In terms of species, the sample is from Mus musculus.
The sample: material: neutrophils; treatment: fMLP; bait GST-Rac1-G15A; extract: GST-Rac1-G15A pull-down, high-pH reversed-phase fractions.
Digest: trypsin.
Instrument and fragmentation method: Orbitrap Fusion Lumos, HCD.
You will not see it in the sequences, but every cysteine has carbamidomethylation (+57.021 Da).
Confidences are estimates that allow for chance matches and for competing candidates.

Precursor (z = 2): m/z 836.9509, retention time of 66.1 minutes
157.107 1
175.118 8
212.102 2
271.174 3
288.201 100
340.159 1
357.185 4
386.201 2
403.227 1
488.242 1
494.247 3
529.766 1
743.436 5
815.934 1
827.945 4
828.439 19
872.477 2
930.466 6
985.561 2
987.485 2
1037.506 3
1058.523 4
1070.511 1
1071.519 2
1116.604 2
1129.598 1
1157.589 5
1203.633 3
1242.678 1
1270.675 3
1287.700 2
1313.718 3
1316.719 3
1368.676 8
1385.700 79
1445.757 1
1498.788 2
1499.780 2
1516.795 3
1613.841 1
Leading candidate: RAEISMLEGAVLDIR (almost certain)
PTMs: none | Mass error: -6.3 ppm | Intensity explained: 94% | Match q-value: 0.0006 | Source protein: Glutathione S-transferase class-mu 26 kDa isozyme (P08515) | Location: 89-103 | Taxon: Schistosoma japonicum
Assigned peaks: 288.201 is y2 | 1385.700 is b13 | 828.439 is parent-NH3^2 | 1368.676 is b13-NH3 | 175.118 is y1 | 930.466 is b8 | 1157.589 is b11 | 743.436 is y7 | 1058.523 is b10 | 827.945 is parent-H2O^2 | 357.185 is b3 | 1203.633 is y11 | 494.247 is b9^2 | 1316.719 is y12 | 1270.675 is b12 | 1516.795 is y14 | 271.174 is y2-NH3 | 1499.780 is y14-NH3 | 1116.604 is y10 | 987.485 is b9 | 872.477 is y8 | 386.201 is y3-NH3 | 1498.788 is b14 | 985.561 is y9 | 403.227 is y3 | 340.159 is b3-NH3 | 1129.598 is a11 | 1242.678 is a12 | 529.766 is b10^2 | 157.107 is y1-H2O | 1445.757 is y13